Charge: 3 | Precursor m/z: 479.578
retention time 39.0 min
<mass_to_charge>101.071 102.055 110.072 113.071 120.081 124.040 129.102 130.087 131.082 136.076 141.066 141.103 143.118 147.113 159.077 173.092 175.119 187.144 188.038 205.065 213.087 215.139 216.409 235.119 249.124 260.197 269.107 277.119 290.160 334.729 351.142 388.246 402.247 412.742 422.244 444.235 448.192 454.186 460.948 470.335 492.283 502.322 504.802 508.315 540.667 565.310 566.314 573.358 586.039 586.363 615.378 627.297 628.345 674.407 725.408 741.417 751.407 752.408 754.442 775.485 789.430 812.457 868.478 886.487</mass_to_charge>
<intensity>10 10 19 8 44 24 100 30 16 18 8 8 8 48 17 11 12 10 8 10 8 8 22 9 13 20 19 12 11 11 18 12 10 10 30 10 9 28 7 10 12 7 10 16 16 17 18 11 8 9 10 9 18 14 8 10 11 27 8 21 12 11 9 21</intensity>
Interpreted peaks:
129.102 → y1-H2O
147.113 → y1
130.087 → y1-NH3
454.186 → b4
886.487 → y8
260.197 → y2
269.107 → b2
110.072 → Imm-H
674.407 → y6
789.430 → y7
573.358 → y5
102.055 → Imm-E
187.144 → y3++
101.071 → Imm-Q
627.297 → int PDTAEI
868.478 → y8-H2O
502.322 → y4
Top hit: MHQGPPDTAEIIK
Estimated probability: 99%
Calculated monoisotopic mass: 1435.7129 Da
Share of listed intensity explained: 38%
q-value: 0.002
Precursor neutral mass: 1435.712 Da
Termini: one end was not made by the enzyme

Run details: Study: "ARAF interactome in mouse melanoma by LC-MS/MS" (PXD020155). Source organism: Mus musculus. Sample conditions: strain: NRAS-mutated mouse melanoma cells; material: cultured melanoma cells; medium: HAM F-12 with 10% fetal bovine serum; extract: anti-ARAF immunoprecipitation, on-bead tryptic digest. The digest was prepared with trypsin. Instrument and fragmentation method: Q Exactive HF-X, HCD.